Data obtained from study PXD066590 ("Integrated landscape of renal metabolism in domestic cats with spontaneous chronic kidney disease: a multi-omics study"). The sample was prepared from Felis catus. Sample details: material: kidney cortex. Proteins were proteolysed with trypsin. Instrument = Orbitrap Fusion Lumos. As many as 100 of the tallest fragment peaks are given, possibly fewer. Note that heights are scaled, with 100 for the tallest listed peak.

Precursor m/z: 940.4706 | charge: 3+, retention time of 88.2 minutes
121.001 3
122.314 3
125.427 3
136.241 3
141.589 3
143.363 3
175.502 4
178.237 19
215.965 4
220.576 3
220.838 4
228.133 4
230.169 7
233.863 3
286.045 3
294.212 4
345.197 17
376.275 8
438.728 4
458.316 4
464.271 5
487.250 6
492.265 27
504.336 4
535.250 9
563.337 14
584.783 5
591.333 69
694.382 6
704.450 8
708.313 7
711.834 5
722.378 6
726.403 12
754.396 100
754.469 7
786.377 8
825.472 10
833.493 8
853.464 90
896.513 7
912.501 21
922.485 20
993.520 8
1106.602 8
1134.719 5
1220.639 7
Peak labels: y1 +K(+229.16) (376.275), y2 +Q (504.336), y4 +SL (704.450), y5 +E (833.493), y6 +C(+57.02) (993.520), y7 +L (1106.602), y8 +N (1220.639), b5 (786.377), b8^2 +PGE (535.250), b9^2 +V (584.783), b11^2 +C(+57.02)S (708.313), y10-NH3^2 (694.382), b5-CH4SO (722.378), cleaved tag (230.169)
Candidate sequences: {"(+229.16)-GQM(+15.99)SHPGEVC(+57.02)SALNLC(+57.02)ESLQK(+229.16)": "90%"}
Intensity explained: 17%
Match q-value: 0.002
Protein's organism: Felis catus
Precursor neutral mass: 2818.390 Da